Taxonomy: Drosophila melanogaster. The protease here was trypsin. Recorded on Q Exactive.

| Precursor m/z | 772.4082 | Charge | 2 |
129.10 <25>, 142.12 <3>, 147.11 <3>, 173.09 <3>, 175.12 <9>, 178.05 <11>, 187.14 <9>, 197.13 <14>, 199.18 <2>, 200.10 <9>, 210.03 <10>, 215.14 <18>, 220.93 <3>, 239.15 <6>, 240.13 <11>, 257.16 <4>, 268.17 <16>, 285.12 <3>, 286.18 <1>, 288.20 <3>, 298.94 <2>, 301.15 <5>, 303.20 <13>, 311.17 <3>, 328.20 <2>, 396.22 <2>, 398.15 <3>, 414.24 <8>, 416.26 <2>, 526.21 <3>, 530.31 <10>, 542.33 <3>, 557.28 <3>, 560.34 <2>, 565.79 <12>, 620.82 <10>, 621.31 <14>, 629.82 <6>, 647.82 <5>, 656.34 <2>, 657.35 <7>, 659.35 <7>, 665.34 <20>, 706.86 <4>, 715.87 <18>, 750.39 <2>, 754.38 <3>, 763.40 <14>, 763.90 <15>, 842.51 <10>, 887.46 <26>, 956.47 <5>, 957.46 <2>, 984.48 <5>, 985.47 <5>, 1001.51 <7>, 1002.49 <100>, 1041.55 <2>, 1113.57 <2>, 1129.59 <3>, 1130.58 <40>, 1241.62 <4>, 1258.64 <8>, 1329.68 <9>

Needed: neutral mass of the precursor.
It comes to 1542.802 Da, via (m/z − 1.00728) × 2.

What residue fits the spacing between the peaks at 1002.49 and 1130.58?
Spacing 128.09 -> lysine (K), residue mass 128.09.

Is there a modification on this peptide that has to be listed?
Yes, deamidation on N6.

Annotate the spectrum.
- y1+ +R, 175.12
- y2+ +L, 288.20
- y3+ +Q, 416.26
- y4+ +N, 530.31
- y5+ +E, 659.35
- y7+ +DL, 887.46
- y8+ +N[+0.9840], 1002.49
- y9+ +K, 1130.58
- y9++, 565.79
- y10+ +Q, 1258.64
- y10++, 629.82
- y11+ +A, 1329.68
- y11++, 665.34
- y12++ +T, 715.87
- b2+ +LT, 215.14
- b3+ +A, 286.18
- b4+ +Q, 414.24
- b5+ +K, 542.33
- b6+ +N[+0.9840], 657.35
- y8-H2O+, 984.48
- y9-NH3++, 557.28
- y10-NH3+, 1241.62
- y10-H2O++, 620.82
- y10-NH3++, 621.31
- y12-H2O++, 706.86
- b2-H2O+, 197.13
- b3-H2O+, 268.17
- b4-H2O+, 396.22
- a2+, 187.14
- precursor-H2O++, 763.40
- precursor-NH3++, 763.90
- int TA, 173.09
- int AQ, 200.10
- int QK, 257.16
- int TAQ, 301.15
- int AQK, 328.20

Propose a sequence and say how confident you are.
- LTAQKN[+0.9840]DLENQLR [very strong, 99%]

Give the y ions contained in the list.
y1, y2, y3, y4, y5, y7, y8, y9, y10, y11 and y12.